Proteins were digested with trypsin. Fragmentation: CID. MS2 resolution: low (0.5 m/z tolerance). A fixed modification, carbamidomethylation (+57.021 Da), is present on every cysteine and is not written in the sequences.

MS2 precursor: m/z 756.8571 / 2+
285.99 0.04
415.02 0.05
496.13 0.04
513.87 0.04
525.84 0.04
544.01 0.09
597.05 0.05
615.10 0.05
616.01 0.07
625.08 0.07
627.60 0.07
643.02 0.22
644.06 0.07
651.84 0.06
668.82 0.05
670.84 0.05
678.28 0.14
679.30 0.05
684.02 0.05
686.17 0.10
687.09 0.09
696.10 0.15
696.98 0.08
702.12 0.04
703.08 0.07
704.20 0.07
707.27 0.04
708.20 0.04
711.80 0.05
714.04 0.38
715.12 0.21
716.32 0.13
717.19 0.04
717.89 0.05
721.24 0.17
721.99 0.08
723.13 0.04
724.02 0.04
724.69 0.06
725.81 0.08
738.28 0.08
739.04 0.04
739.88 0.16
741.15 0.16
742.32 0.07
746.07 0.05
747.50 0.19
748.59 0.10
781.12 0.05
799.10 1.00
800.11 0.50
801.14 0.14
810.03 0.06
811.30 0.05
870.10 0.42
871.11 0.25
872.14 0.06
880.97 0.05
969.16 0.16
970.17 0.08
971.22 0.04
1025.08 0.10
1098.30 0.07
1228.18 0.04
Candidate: [+27.9949]-KEEEVAPPAEEEK [45%]; alternatively K[+27.9949]EEEVAPPAEEEK [15%]
Too few site-determining ions to place the modification firmly.
Peak annotations for the leading candidate:
285.99 0.04 <b2+>
415.02 0.05 <b3+>
496.13 0.04 <n/a>
513.87 0.04 <n/a>
525.84 0.04 <n/a>
544.01 0.09 <b4+>
597.05 0.05 <n/a>
615.10 0.05 <a5+>
616.01 0.07 <n/a>
625.08 0.07 <b5-H2O+>
627.60 0.07 <n/a>
643.02 0.22 <b5+>
644.06 0.07 <b5+ M+1>
651.84 0.06 <n/a>
668.82 0.05 <n/a>
670.84 0.05 <n/a>
678.28 0.14 <n/a>
679.30 0.05 <n/a>
684.02 0.05 <n/a>
686.17 0.10 <n/a>
687.09 0.09 <n/a>
696.10 0.15 <b6-H2O+>
696.98 0.08 <n/a>
702.12 0.04 <y6+>
703.08 0.07 <n/a>
704.20 0.07 <n/a>
707.27 0.04 <n/a>
708.20 0.04 <n/a>
711.80 0.05 <n/a>
714.04 0.38 <b6+>
715.12 0.21 <b6+ M+1>
716.32 0.13 <n/a>
717.19 0.04 <n/a>
717.89 0.05 <n/a>
721.24 0.17 <n/a>
721.99 0.08 <n/a>
723.13 0.04 <n/a>
724.02 0.04 <n/a>
724.69 0.06 <n/a>
725.81 0.08 <n/a>
738.28 0.08 <n/a>
739.04 0.04 <n/a>
739.88 0.16 <n/a>
741.15 0.16 <n/a>
742.32 0.07 <n/a>
746.07 0.05 <n/a>
747.50 0.19 <parent-H2O++>
748.59 0.10 <n/a>
781.12 0.05 <y7-H2O+>
799.10 1.00 <y7+>
800.11 0.50 <y7+ M+1>
801.14 0.14 <n/a>
810.03 0.06 <n/a>
811.30 0.05 <n/a>
870.10 0.42 <y8+>
871.11 0.25 <y8+ M+1>
872.14 0.06 <n/a>
880.97 0.05 <n/a>
969.16 0.16 <y9+>
970.17 0.08 <y9+ M+1>
971.22 0.04 <n/a>
1025.08 0.10 <n/a>
1098.30 0.07 <y10+>
1228.18 0.04 <n/a>